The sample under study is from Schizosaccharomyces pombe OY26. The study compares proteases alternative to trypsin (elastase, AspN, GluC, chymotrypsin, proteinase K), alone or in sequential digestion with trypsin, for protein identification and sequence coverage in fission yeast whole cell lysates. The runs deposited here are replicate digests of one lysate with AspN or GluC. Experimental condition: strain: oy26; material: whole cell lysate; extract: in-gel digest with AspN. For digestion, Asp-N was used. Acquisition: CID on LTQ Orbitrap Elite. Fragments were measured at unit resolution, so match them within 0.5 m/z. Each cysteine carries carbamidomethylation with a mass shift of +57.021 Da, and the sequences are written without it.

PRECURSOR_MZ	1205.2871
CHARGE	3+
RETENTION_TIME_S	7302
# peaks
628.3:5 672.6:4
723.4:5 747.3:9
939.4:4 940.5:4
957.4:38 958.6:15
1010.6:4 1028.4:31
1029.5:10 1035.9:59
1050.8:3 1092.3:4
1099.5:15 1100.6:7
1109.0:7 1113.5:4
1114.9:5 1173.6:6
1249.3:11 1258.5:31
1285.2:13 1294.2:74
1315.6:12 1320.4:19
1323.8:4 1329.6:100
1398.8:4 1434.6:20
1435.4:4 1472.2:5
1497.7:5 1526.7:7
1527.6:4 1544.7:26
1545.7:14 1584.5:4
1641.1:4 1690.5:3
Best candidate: DGIATNVAGSVSSGSAGIPKFTVVEGIAAPLPMANVDT (strong, 90%)
Modifications: none; Elemental formula: C157H257N41O54S; Intensity explained: 75%; Backbone bonds with an ion: 12 of 37; From protein: 3-isopropylmalate dehydratase (leu2, O14289); Organism: Schizosaccharomyces pombe; Measured neutral mass: 3612.839 Da
Matched peaks:
1329.6,b29++
1035.9,y20++
957.4,y9
1028.4,y10
1258.5,b27++
1544.7,b18
1434.6,b31++
1320.4,b29-H2O++
1099.5,y11
1545.7,b18 M+1
1315.6,y27++
1249.3,b27-H2O++
1029.5,y10 M+1
747.3,y7
1100.6,y11 M+1
1526.7,b18-H2O
1109.0,b24++
1472.2,y31++
1497.7,y15
1398.8,y14
1092.3,y21++
939.4,y9-H2O
1641.1,b35++
1527.6,b18-H2O M+1
1690.5,b36++